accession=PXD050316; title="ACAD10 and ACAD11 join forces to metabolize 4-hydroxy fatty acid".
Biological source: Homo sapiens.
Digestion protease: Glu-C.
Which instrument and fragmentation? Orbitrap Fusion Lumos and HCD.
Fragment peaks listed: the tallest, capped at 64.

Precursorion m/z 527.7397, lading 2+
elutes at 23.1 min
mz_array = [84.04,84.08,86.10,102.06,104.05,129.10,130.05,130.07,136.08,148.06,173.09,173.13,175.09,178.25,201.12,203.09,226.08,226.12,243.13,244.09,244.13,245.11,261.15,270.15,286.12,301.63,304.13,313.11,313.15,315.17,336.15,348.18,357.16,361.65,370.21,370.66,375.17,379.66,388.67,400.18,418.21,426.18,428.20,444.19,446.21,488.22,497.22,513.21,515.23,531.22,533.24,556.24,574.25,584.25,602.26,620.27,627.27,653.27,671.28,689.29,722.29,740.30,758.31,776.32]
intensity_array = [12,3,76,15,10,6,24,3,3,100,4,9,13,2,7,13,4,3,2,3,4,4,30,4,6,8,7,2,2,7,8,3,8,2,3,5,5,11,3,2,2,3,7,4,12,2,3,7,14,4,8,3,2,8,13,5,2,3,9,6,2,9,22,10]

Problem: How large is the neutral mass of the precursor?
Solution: 1053.465 Da, which is the difference m/z − 1.00728 multiplied by 2.

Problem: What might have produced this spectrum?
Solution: {"MATAASSSSLE": "99%"}

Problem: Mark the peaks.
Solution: 148.06 = y1, 86.10 = Imm-L/I, 261.15 = y2, 130.05 = y1-H2O, 102.06 = Imm-E, 515.23 = b6-H2O, 175.09 = a2, 602.26 = b7-H2O, 203.09 = b2, 84.04 = Imm-E-H2O, 446.21 = b5, 776.32 = b9-H2O, 104.05 = Imm-M, 173.13 = int(SL-CO), 357.16 = b4-H2O, 533.24 = b6, 428.20 = b5-H2O, 201.12 = int(SL), 315.17 = int(ATAA), 304.13 = b3, 689.29 = b8-H2O, 286.12 = b3-H2O, 375.17 = b4, 620.27 = b7, 173.09 = int(AT), 244.13 = int(ATA), 226.12 = int(ATA-H2O), 348.18 = y3, 418.21 = a5, 243.13 = y2-H2O